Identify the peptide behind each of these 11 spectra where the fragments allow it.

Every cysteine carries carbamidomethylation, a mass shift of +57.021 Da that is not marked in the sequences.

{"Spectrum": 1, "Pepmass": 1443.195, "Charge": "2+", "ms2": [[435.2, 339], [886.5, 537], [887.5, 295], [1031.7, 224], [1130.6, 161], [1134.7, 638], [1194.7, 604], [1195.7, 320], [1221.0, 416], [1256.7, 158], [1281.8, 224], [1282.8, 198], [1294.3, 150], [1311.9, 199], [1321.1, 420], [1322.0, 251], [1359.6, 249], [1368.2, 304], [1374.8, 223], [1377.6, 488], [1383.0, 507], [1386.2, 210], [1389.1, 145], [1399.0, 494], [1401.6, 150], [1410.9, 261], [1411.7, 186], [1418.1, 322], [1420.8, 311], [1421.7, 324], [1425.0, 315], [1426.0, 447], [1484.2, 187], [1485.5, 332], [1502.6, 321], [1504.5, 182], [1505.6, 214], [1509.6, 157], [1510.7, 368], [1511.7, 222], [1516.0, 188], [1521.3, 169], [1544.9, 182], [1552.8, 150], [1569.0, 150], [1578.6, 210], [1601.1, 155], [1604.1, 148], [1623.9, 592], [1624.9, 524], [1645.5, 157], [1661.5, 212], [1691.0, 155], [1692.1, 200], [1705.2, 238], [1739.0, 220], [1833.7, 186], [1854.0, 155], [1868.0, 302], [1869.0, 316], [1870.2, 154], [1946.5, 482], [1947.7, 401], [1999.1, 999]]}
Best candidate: ILRDIEQYYSTQIDEMPMNVAELI picked at isotope +1 (confidence 55%); else ILRDIEQYYSTQIDEMPMN(+0.98)VAELI (confidence 45%)
The 1 Da shift has two readings: isotope or deamidation.
Neutral mass: 2884.375 Da (M+1 peak)
Peak labels, taking the likeliest candidate: 886.5 is y(8), 1374.8 is y(12), 1502.6 is y(13), 1604.1 is y(14), 1691.0 is y(15), 1854.0 is y(16), 1386.2 is y(23)(2+), 1031.7 is b(8), 1194.7 is b(9), 1281.8 is b(10), 1383.0 is b(11), 1510.7 is b(12), 1623.9 is b(13), 1739.0 is b(14), 1868.0 is b(15), 1999.1 is b(16), 887.5 is y(8)+i, 1195.7 is b(9)+i, 1282.8 is b(10)+i, 1511.7 is b(12)+i, 1624.9 is b(13)+i, 1692.1 is y(15)+i, 1869.0 is b(15)+i

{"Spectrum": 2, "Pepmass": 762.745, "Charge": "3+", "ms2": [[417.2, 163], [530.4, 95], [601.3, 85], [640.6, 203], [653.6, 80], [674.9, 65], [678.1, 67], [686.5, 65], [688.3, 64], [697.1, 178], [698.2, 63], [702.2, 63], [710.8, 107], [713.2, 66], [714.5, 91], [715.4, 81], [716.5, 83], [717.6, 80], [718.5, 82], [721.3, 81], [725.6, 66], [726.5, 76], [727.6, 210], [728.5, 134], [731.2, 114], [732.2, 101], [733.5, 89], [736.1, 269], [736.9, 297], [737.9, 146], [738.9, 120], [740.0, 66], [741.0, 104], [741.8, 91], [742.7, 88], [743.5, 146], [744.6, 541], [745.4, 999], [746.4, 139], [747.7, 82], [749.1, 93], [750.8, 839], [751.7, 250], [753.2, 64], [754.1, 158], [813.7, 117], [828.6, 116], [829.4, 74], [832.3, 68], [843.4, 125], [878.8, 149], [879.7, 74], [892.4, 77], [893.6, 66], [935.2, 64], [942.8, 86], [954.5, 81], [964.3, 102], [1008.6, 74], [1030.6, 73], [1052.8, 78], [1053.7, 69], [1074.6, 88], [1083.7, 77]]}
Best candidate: SVCLTAIGIDAVSNAVLAIGNAR picked at isotope +1 (confidence 85%); else another sequence or form (confidence 15%)
Molecular formula: C97H169N29O32S
Neutral mass: 2285.213 Da (M+1 peak)
Peak labels: 417.2 is y(4), 530.4 is y(5), 601.3 is y(6), 714.5 is y(7), 813.7 is y(8), 745.4 is b(7), 1030.6 is b(10), 736.9 is b(15)(2+), 878.8 is b(18)(2+), 935.2 is b(19)(2+), 746.4 is b(7)+i

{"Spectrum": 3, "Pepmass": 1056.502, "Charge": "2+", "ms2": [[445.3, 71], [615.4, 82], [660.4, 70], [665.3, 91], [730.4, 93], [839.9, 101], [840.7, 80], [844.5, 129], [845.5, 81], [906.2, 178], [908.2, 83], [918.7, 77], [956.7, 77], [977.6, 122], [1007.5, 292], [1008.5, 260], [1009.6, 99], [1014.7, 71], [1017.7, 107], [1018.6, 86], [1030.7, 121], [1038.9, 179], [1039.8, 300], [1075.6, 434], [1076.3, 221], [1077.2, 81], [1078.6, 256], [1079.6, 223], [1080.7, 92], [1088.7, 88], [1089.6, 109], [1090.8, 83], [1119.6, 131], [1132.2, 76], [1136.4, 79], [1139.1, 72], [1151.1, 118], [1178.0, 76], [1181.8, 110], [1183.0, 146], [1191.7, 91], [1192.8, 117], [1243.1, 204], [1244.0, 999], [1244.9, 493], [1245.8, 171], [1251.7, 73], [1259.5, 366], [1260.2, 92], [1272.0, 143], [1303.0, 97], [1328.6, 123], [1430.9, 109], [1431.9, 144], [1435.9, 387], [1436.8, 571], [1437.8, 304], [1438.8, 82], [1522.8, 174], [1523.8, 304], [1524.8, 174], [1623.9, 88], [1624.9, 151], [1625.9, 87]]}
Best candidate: SNTWTSPFLAYNN(+0.98)GLGGGVR (confidence 85%); else another sequence or form (confidence 15%)
Molecular formula: C94H138N26O30
Neutral mass: 2110.989 Da
Peak labels: 445.3 is y(5), 615.4 is y(7), 730.4 is y(8), 844.5 is y(9), 1007.5 is y(10), 1078.6 is y(11), 1191.7 is y(12), 1435.9 is y(14), 1522.8 is y(15), 1623.9 is y(16), 660.4 is b(6)-17, 1017.7 is b(9)-17, 1088.7 is b(10)-17, 1251.7 is b(11)-17, 845.5 is y(9)+i, 1018.6 is b(9)-17+i

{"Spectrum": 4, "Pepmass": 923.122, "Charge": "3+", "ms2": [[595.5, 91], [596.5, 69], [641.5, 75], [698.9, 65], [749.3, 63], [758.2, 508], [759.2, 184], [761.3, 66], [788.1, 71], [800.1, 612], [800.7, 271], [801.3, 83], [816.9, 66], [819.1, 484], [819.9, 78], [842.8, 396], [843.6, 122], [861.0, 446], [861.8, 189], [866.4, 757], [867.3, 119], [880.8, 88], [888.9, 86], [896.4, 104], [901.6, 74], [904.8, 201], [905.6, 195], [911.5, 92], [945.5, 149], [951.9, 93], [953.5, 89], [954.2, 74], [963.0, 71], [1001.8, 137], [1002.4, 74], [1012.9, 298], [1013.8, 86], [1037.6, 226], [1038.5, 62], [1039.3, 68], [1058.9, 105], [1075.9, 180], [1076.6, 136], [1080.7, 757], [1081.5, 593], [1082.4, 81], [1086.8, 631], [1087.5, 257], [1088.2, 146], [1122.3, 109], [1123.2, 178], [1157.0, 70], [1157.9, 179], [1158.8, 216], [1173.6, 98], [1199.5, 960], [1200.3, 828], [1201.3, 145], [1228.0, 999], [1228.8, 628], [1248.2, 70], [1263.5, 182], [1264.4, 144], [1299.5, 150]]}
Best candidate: GIAAGPGAGLLWQQ(+0.98)IAGGEEEAEEKER (confidence 20%); else GIAAGPGAGLLWQ(+0.98)QIAGGEEEAEEKER (confidence 15%); else GIAAGPGAGLLWQQIAGGEEEAEEKER picked at isotope +1 (confidence 5%); else another sequence or form (confidence 60%)
The 1 Da shift has two readings: isotope or deamidation.
Neutral mass: 2766.344 Da
Peak labels, taking the likeliest candidate: 761.3 is y(6), 945.5 is y(16)(2+), 1058.9 is y(18)(2+), 1086.8 is y(19)(2+), 1199.5 is y(22)(2+), 800.1 is y(22)(3+), 1228.0 is y(23)(2+), 819.1 is y(23)(3+), 1263.5 is y(24)(2+), 842.8 is y(24)(3+), 1299.5 is y(25)(2+), 595.5 is b(8), 866.4 is y(25)(3+) or b(19)-18(2+)

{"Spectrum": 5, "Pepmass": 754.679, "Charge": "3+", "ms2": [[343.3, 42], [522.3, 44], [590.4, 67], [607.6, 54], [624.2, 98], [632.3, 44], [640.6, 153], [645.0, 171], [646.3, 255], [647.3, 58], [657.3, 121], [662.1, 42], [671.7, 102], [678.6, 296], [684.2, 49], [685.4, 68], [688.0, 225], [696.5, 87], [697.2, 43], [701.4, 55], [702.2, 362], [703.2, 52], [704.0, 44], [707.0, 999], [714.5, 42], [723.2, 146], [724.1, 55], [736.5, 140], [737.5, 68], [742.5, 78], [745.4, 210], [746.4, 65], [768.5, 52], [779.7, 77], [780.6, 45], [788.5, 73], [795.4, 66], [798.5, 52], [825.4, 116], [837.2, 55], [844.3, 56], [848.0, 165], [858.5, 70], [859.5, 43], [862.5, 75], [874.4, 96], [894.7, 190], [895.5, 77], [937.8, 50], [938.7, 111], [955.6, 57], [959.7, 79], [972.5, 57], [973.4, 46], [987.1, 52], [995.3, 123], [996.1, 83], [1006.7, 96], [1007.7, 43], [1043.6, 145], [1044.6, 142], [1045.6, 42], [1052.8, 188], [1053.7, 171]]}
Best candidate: GVDNSDDLRPMSVCEELAPR picked at isotope +2 (confidence 99%)
Molecular formula: C91H150N28O35S2
Neutral mass: 2261.015 Da (M+2 peak)
Peak labels: 343.3 is y(3), 874.4 is y(7), 645.0 is y(11)(2+), 723.2 is y(12)(2+), 894.7 is y(15)(2+), 1052.8 is y(18)(2+), 702.2 is y(18)(3+), 972.5 is b(9), 959.7 is b(17)(2+), 995.3 is y(17)(2+) or b(18)(2+)

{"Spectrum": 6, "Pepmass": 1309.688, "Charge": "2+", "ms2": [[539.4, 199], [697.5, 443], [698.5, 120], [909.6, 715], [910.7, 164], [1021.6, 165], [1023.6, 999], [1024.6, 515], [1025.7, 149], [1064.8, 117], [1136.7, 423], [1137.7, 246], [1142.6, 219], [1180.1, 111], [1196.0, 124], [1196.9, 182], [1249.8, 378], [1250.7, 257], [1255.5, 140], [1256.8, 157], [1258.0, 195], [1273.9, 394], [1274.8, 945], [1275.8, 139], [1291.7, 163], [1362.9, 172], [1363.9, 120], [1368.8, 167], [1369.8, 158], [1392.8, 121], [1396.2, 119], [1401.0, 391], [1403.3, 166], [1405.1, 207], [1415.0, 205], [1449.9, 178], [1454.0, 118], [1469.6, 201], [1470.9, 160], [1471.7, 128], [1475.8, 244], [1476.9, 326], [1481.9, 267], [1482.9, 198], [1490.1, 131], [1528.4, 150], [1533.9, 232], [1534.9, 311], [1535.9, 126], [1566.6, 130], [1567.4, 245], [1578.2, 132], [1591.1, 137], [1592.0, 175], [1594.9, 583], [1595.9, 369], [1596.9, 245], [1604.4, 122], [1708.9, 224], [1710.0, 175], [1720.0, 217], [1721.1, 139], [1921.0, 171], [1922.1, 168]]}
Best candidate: AQALADEAKEDLLLINPDASPPVAR picked at isotope +1 (confidence 99%)
Molecular formula: C114H189N31O39
Neutral mass: 2617.361 Da (M+1 peak)
Peak labels: 539.4 is y(5), 697.5 is y(7), 909.6 is y(9), 1023.6 is y(10), 1136.7 is y(11), 1249.8 is y(12), 1362.9 is y(13), 1591.1 is y(15), 1720.0 is y(16), 1273.9 is y(24)(2+), 1142.6 is b(11), 1368.8 is b(13), 1481.9 is b(14), 1594.9 is b(15), 1708.9 is b(16), 1921.0 is b(18), 698.5 is y(7)+i, 910.7 is y(9)+i, 1024.6 is y(10)+i, 1137.7 is y(11)+i, 1250.7 is y(12)+i, 1363.9 is y(13)+i, 1369.8 is b(13)+i, 1482.9 is b(14)+i, 1595.9 is b(15)+i, 1710.0 is b(16)+i, 1721.1 is y(16)+i, 1922.1 is b(18)+i

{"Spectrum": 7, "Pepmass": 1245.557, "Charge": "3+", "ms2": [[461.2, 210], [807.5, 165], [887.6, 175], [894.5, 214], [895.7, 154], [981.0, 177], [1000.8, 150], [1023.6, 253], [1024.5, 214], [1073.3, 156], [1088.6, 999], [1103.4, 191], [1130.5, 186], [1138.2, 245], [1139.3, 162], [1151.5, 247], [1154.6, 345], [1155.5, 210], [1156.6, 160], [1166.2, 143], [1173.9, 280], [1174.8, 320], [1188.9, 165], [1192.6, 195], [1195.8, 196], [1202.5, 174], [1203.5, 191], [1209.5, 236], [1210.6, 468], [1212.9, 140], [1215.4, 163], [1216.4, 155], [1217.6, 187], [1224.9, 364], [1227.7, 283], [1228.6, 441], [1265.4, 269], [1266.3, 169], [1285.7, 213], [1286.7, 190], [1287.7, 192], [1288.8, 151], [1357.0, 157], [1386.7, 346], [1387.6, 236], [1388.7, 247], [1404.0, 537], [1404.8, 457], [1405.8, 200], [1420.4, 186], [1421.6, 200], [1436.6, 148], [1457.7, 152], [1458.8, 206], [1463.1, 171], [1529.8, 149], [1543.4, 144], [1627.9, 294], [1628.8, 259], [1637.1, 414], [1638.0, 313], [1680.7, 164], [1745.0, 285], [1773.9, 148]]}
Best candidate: IVEFCGRPSPSDVEAIDSPFAATMMESCSVSQAR picked at isotope +3 (confidence 85%); else another sequence or form (confidence 15%)
Molecular formula: C156H247N43O55S4
Neutral mass: 3733.649 Da (M+3 peak)
Peak labels: 461.2 is y(4), 807.5 is y(7), 894.5 is y(8), 1023.6 is y(9), 1154.6 is y(10), 1285.7 is y(11), 1386.7 is y(12), 1457.7 is y(13), 1138.2 is b(21)(2+), 1173.9 is b(22)(2+), 1543.4 is b(28)(2+), 1215.4 is b(23)-18(2+), 895.7 is y(8)+i, 1155.5 is y(10)+i, 1286.7 is y(11)+i, 1387.6 is y(12)+i

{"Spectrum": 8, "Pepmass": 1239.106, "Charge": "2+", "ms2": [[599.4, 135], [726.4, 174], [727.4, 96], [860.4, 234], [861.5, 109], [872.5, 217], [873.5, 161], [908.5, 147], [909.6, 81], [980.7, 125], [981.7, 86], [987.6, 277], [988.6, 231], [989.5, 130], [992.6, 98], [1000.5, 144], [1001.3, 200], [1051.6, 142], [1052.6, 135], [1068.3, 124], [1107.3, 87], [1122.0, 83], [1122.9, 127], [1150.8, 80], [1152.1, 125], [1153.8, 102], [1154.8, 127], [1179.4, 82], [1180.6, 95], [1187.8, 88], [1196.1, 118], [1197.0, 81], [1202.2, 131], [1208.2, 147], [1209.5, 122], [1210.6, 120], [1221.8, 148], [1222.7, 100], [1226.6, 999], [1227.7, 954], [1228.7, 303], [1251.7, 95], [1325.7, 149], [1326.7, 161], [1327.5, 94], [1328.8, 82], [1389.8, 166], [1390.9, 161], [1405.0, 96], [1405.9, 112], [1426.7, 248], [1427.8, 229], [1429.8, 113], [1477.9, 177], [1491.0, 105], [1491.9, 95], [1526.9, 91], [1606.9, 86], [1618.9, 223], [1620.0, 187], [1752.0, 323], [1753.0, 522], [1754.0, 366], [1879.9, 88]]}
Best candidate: VAAGADQLPEVTVPAAN(+0.98)GSEPQQAR (confidence 85%); else another sequence or form (confidence 15%)
Molecular formula: C104H169N31O39
Neutral mass: 2476.197 Da
Peak labels: 599.4 is y(5), 872.5 is y(8), 987.6 is y(9), 1226.6 is y(12), 1325.7 is y(13), 1426.7 is y(14), 1752.0 is y(17), 726.4 is b(8), 1051.6 is b(11), 1251.7 is b(13), 1491.0 is b(16), 727.4 is b(8)+i, 1227.7 is y(12)+i, 1427.8 is y(14)+i, 1491.9 is b(16)+i

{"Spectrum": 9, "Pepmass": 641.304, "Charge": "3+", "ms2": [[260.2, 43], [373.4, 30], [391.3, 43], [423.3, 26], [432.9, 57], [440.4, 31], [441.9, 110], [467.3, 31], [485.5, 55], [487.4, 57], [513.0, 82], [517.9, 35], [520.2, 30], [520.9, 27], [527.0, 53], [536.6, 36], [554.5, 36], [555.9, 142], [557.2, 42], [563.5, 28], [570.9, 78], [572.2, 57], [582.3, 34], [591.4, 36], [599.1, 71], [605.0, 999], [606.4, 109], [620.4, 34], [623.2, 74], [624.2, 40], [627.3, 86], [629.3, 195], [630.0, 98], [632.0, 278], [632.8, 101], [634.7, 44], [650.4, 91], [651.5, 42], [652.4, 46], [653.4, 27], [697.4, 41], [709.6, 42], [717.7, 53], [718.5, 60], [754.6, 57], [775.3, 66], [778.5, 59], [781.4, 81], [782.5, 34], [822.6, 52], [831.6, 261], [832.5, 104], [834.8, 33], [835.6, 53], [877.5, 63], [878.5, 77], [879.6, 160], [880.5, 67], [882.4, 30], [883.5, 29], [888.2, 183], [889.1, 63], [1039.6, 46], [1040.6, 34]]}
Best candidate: HGVETQETCTQYNILK picked at isotope +1 (confidence 99%)
Molecular formula: C81H129N23O29S
Neutral mass: 1920.890 Da (M+1 peak)
Peak labels: 260.2 is y(2), 373.4 is y(3), 487.4 is y(4), 650.4 is y(5), 778.5 is y(6), 879.6 is y(7), 1039.6 is y(8), 570.9 is y(9)(2+), 423.3 is b(4), 652.4 is b(6), 781.4 is b(7), 882.4 is b(8), 441.9 is b(8)(2+), 831.6 is b(14)(2+), 888.2 is b(15)(2+), 513.0 is b(9)-18(2+), 627.3 is b(11)-18(2+), 651.5 is y(5)+i, 782.5 is b(7)+i, 880.5 is y(7)+i, 1040.6 is y(8)+i

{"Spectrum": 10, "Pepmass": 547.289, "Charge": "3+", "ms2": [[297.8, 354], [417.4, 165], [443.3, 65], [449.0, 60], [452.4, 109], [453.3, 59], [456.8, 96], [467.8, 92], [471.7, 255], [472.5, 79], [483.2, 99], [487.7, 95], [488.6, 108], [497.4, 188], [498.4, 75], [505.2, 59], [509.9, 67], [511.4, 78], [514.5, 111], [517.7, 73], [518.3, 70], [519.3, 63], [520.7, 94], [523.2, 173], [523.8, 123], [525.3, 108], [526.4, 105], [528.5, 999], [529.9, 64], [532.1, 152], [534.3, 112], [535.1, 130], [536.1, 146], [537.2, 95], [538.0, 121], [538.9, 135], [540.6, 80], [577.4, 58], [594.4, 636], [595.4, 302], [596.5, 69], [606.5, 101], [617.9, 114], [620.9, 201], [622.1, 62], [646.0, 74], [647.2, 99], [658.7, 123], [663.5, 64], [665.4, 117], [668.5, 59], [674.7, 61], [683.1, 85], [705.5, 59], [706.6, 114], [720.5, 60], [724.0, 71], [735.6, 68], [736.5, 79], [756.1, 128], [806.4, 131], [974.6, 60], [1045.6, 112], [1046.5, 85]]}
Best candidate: KAFQDDTPAAPPPKR picked at isotope +1 (confidence 99%)
Molecular formula: C73H115N21O22
Neutral mass: 1638.845 Da (M+1 peak)
Peak labels: 497.4 is y(4), 594.4 is y(5), 297.8 is y(5)(2+), 665.4 is y(6), 736.5 is y(7), 417.4 is y(8)(2+), 467.8 is y(9)(2+), 525.3 is y(10)(2+), 647.2 is y(12)(2+), 720.5 is y(13)(2+), 756.1 is y(14)(2+), 705.5 is b(6), 806.4 is b(7), 452.4 is b(8)(2+), 974.6 is b(9), 487.7 is b(9)(2+), 1045.6 is b(10), 523.2 is b(10)(2+), 577.4 is y(5)-17, 443.3 is b(8)-18(2+), 514.5 is b(10)-18(2+), 724.0 is b(14)-18(2+), 498.4 is y(4)+i, 595.4 is y(5)+i, 1046.5 is b(10)+i

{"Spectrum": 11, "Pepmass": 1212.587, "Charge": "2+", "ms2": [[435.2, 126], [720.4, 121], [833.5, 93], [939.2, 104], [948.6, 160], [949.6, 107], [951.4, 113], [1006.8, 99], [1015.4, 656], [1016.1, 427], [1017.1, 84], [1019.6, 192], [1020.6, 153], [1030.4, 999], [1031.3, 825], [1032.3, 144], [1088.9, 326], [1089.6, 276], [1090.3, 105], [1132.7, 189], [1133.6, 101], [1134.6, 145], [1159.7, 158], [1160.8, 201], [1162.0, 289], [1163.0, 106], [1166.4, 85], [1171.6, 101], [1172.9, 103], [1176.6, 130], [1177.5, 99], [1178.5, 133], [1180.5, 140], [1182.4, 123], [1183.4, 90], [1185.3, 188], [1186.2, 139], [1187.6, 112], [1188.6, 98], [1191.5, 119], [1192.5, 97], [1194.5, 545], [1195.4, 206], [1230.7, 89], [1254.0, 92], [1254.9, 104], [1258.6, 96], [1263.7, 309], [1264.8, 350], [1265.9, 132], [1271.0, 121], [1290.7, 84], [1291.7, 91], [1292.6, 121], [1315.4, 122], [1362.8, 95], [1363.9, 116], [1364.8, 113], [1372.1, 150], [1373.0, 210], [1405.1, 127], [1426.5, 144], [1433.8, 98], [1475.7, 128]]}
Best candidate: VFFPYTM(+15.99)SAVMLADLGLDPYR picked at isotope +2 (confidence 99%)
Molecular formula: C113H168N24O31S2
Neutral mass: 2423.159 Da (M+2 peak)
Peak labels: 435.2 is y(3), 720.4 is y(6), 833.5 is y(7), 948.6 is y(8), 1019.6 is y(9), 1132.7 is y(10), 1263.7 is y(11), 1362.8 is y(12), 1433.8 is y(13), 1015.4 is y(18)(2+), 1088.9 is y(19)(2+), 1159.7 is b(10), 1290.7 is b(11), 949.6 is y(8)+i, 1020.6 is y(9)+i, 1133.6 is y(10)+i

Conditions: The material is from Chlamydomonas reinhardtii. The sample: run type: fraction series; strain: UTEX 2337 (cell wall-less); material: whole cells; extract: nuclear extract (CelLytic PN kit); method: size exclusion fractionation (BioSep-SEC-s4000), Orbitrap Fusion; fraction: 34. Digested with trypsin. Low-resolution MS/MS; allow 0.5 m/z on fragment masses.